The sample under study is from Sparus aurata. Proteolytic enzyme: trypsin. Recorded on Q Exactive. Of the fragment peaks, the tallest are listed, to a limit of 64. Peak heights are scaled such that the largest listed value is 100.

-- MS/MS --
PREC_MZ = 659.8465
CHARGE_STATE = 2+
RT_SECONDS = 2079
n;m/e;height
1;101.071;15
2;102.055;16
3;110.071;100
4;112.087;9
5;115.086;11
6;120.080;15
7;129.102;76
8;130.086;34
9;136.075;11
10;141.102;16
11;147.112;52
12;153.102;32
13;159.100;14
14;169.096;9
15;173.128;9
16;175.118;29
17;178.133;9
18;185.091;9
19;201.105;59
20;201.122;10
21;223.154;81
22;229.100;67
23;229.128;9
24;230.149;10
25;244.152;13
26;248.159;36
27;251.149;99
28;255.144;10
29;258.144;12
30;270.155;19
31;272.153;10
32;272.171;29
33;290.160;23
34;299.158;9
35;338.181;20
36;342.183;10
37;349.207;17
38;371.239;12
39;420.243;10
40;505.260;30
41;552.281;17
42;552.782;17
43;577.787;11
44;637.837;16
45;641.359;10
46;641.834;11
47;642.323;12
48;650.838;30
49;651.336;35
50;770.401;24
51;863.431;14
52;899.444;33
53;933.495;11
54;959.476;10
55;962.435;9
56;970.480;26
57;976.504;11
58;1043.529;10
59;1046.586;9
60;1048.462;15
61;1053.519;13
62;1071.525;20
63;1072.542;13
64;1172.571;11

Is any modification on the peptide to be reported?
No.

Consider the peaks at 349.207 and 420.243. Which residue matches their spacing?
That is a gap of 71.036, so it matches alanine (A) (residue mass 71.037).

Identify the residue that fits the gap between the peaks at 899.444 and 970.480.
The gap is 71.036, which matches alanine (A), residue mass 71.037.

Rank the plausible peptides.
1. RLEELEEATTK, 99%

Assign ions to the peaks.
102.055 (E immonium); 112.087 (R-NH3 immonium); 129.102 (y(1)-H2O); 130.086 (y(1)-NH3); 147.112 (y(1)); 230.149 (y(2)-H2O); 248.159 (y(2)); 349.207 (y(3)); 371.239 (a(3)); 420.243 (y(4)); 577.787 (b(10)-H2O++); 641.359 (b(5)); 650.838 (precursor-H2O++); 651.336 (precursor-NH3++); 770.401 (b(6)); 899.444 (b(7)); 970.480 (b(8)); 1043.529 (a(9)); 1053.519 (b(9)-H2O); 1071.525 (b(9)); 1172.571 (b(10))

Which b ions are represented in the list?
b5, b6, b7, b8, b9 and b10.

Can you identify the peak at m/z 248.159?
At m/z 248.159 the ion is y(2), which denotes the last 2 residues (TK), charge 1+.

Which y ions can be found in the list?
y1, y2, y3 and y4.

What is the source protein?
Leucine zipper protein 1 (LUZP1, A0A671VAZ9), residues 22 to 32.